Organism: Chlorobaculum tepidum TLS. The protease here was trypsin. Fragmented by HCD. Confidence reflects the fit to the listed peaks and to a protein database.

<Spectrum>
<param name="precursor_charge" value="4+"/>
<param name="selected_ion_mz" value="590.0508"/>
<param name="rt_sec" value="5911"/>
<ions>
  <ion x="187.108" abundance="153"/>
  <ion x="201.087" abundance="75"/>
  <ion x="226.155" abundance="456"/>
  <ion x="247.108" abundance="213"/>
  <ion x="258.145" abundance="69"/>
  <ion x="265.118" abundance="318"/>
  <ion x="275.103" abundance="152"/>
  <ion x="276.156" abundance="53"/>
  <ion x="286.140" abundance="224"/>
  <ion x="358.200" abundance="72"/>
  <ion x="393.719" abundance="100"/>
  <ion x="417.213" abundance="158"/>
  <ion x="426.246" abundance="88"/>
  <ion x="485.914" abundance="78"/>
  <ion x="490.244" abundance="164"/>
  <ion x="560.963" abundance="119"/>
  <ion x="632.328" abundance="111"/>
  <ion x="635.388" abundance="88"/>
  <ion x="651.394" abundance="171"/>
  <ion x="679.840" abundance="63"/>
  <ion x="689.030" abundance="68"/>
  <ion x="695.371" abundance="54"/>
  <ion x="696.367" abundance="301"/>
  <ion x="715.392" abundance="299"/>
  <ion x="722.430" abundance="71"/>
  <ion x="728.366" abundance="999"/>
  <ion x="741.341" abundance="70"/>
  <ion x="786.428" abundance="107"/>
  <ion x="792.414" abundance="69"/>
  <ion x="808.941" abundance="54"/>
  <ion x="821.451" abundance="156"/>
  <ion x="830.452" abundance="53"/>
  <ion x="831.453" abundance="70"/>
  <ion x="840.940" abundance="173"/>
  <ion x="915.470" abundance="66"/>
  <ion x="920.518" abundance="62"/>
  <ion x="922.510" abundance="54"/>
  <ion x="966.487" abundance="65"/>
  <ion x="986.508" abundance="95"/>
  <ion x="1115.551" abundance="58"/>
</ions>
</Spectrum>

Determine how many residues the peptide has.
Number of residues: 22.

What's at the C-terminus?
Arginine, symbol R.

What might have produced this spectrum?
EYGIDVPKPGSVEAEAPKPM[Oxidation]AR
Probability: 0.99

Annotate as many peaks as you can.
y(4) (490.244) | y(6) (715.392) | y(6)^2 (358.200) | y(7) (786.428) | y(7)^2 (393.719) | y(8) (915.470) | y(9) (986.508) | y(10) (1115.551) | y(13)^2 (679.840) | y(14)^2 (728.366) | y(14)^3 (485.914) | y(15)^2 (792.414) | y(16)^2 (840.940) | y(16)^3 (560.963) | y(18)^3 (632.328) | y(20)^3 (689.030) | y(4)-CH4SO (426.246) | y(6)-CH4SO (651.394) | y(7)-CH4SO (722.430) | y(9)-CH4SO (922.510) | y(14)-CH4SO^2 (696.367) | y(16)-CH4SO^2 (808.941) | b(2)-H2O (275.103) | a(2) (265.118) | internal-SV (187.108) | internal-EA (201.087) | internal-PK (226.155) | internal-GID (286.140)